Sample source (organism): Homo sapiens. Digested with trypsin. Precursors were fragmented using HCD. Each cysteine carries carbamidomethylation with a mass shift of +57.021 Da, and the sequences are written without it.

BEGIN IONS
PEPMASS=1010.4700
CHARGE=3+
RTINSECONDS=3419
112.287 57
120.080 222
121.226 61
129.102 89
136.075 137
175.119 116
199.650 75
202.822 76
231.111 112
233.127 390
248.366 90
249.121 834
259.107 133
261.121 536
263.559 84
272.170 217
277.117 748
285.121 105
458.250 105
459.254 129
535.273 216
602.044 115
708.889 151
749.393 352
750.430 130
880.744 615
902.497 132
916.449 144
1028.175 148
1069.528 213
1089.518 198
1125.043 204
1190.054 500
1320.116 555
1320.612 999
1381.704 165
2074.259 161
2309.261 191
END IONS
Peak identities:
y1+ +R: 175.12
y2+ +P: 272.17
y3+ +W: 458.25
y16++: 1089.52
y17++ +A: 1125.04
y20++ +PYM: 1320.61
y20+++: 880.74
b2+ +EF: 277.12
b2-H2O+: 259.11
a2+: 249.12
PY-CO internal: 233.13
PY internal: 261.12
immonium F: 120.08
immonium Y: 136.08
ID: EFIPYMAN(+0.98)EYNFQYELVQYKWPR
How sure: 35%
Close rivals: EFIPYMANEYN(+0.98)FQYELVQYKWPR [30%]; EFIPYMANEYNFQ(+0.98)YELVQYKWPR [20%]; anything else [15%]
The doubt is over which residue is modified.
Source protein: UDP-glucose:glycoprotein glucosyltransferase 1 (UGGT1, Q9NYU2) | Protein's organism: Homo sapiens